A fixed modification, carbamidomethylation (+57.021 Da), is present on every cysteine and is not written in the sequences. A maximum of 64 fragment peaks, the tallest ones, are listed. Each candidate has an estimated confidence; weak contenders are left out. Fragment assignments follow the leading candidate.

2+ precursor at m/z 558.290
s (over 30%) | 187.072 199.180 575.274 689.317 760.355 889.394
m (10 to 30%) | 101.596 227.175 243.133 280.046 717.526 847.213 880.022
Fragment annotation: 575.27 [y5+], 689.32 [y6+ +N], 760.36 [y7+ +A], 889.39 [y8+ +E], 227.18 [b2+ +LL], 199.18 [a2+], 243.13 [LE internal]
Best candidate: LLEANPESSR, probability 0.90
Monoisotopic mass: 1114.5619 Da
Bonds covered: 4 of 9
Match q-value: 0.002
From protein: Uncharacterized protein (LOC112291319, A0A2K1JH07)
Residues: 177-186
Organism: Physcomitrium patens

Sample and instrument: Species listed for the study: Physcomitrium patens and Arabidopsis thaliana. The proteins underwent trypsin digestion. Tandem mass spectra were obtained on Q Exactive.